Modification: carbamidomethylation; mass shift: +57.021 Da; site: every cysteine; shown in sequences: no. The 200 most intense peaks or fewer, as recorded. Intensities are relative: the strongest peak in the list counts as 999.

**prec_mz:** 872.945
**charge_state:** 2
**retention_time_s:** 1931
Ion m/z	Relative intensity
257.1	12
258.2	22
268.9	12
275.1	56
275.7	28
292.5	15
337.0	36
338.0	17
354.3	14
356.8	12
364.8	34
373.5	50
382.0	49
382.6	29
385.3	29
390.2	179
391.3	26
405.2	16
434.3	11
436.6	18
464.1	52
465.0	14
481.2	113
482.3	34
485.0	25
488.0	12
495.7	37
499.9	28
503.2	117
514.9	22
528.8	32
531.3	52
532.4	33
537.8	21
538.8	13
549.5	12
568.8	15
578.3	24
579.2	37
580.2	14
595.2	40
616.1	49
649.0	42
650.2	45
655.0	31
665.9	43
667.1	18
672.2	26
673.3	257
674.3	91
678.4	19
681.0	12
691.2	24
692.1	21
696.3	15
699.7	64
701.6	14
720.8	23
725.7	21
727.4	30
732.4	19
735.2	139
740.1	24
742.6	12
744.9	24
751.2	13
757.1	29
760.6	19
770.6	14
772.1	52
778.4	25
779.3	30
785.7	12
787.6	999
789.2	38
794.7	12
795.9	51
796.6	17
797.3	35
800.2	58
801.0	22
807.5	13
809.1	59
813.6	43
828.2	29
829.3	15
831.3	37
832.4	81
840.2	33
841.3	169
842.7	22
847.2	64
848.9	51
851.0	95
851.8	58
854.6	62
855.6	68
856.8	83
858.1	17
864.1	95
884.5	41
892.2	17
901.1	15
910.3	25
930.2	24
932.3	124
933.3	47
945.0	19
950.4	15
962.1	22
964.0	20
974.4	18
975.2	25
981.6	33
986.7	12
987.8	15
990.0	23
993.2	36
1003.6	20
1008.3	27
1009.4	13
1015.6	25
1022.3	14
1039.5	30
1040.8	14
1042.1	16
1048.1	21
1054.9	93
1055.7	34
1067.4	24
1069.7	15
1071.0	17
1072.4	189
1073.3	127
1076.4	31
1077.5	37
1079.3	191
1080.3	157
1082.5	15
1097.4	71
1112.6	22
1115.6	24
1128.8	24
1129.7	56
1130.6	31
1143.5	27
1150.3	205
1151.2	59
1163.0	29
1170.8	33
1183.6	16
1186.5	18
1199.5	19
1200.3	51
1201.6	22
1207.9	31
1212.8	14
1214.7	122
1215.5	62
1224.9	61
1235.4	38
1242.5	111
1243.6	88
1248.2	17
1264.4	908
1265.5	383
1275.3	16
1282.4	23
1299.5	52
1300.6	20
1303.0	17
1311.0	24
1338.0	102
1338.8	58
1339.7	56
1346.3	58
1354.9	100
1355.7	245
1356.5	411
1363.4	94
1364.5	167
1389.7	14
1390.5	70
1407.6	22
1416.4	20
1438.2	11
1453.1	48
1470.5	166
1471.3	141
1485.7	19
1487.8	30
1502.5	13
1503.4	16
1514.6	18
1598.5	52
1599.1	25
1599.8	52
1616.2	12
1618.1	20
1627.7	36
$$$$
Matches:
1. GNPLVNAM[Oxidation]CVGLIDQK, probability 0.99
Elemental formula: C73H125N21O24S2 | Matched intensity: 47% | Bonds covered: 10 of 15 | Protein's organism: Trichococcus patagoniensis
What each peak is:
* 275.1 = y2
* 390.2 = y3
* 503.2 = y4
* 673.3 = y6
* 932.3 = y8
* 1079.3 = y9
* 1150.3 = y10
* 1264.4 = y11
* 1363.4 = y12
* 787.6 = y14 2+
* 382.0 = b4
* 481.2 = b5
* 595.2 = b6
* 1072.4 = b10
* 1242.5 = b12
* 1355.7 = b13
* 1470.5 = b14
* 464.1 = b5-NH3
* 578.3 = b6-NH3
* 864.1 = precursor-H2O 2+
* 391.3 = y3 iso1
* 465.0 = b5-NH3 iso1
* 482.3 = b5 iso1
* 674.3 = y6 iso1
* 933.3 = y8 iso1
* 1073.3 = b10 iso1
* 1080.3 = y9 iso1
* 1151.2 = y10 iso1
* 1243.6 = b12 iso1
* 1265.5 = y11 iso1
* 1471.3 = b14 iso1

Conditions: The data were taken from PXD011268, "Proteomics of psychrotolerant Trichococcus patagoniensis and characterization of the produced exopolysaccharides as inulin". The material is from Trichococcus patagoniensis. The sample: strain: DSM 18806T; material: cells; treatment: growth at 30 °C; extract: French press lysate, in-gel tryptic digest; fraction: gel slice a. Digestion of the proteins employed trypsin. Fragment spectra were generated by CID and measured on LTQ Orbitrap. Fragment tolerance: 0.5 m/z.